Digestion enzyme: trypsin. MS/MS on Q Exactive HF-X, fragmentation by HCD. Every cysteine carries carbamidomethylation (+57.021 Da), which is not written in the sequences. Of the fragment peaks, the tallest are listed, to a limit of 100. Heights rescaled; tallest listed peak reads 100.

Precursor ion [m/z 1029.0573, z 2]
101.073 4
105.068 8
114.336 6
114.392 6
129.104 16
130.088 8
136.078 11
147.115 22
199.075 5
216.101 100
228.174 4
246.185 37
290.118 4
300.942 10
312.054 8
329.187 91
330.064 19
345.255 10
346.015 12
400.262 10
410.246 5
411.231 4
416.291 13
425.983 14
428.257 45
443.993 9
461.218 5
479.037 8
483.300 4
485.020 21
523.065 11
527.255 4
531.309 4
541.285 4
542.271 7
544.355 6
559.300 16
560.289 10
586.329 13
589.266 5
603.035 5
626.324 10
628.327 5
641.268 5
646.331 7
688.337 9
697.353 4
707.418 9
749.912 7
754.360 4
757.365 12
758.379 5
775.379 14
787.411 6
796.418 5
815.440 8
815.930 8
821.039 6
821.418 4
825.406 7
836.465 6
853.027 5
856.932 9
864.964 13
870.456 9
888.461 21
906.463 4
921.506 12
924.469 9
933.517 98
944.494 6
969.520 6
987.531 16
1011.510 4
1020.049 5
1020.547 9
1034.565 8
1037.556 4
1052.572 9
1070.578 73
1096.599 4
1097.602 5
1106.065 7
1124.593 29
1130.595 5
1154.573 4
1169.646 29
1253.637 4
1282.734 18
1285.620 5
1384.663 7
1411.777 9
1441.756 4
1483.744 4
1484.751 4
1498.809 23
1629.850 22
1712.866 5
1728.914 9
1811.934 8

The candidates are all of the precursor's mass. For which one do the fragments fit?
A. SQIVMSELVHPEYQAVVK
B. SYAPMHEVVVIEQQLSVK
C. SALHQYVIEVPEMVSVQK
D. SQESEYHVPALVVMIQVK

Candidate A: SQIVMSELVHPEYQAVVK.

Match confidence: 0.99
Annotation:
147.115	y1 +K
246.185	y2 +V
345.255	y3 +V
416.291	y4 +A
544.355	y5 +Q
707.418	y6 +Y
836.465	y7 +E
933.517	y8 +P
1070.578	y9 +H
1169.646	y10 +V
1282.734	y11 +L
1411.777	y12 +E
1498.809	y13 +S
749.912	y13^2
1629.850	y14 +M
1728.914	y15 +V
864.964	y15^2
921.506	y16^2 +I
216.101	b2 +SQ
329.187	b3 +I
428.257	b4 +V
559.300	b5 +M
646.331	b6 +S
775.379	b7 +E
888.461	b8 +L
987.531	b9 +V
1124.593	b10 +H
821.418	b14^2
1712.866	b15 +A
856.932	b15^2
1811.934	b16 +V
906.463	b16^2
129.104	y1-H2O
130.088	y1-NH3
228.174	y2-H2O
1052.572	y9-H2O
199.075	b2-NH3
410.246	b4-H2O
411.231	b4-NH3
541.285	b5-H2O
542.271	b5-NH3
628.327	b6-H2O
757.365	b7-H2O
870.456	b8-H2O
969.520	b9-H2O
400.262	a4
1096.599	a10
1020.049	parent-H2O^2
1020.547	parent-NH3^2
589.266	internal-PEYQA
688.337	internal-PEYQAV
101.073	imm(Q)
136.078	imm(Y)
1097.602	a10 M+1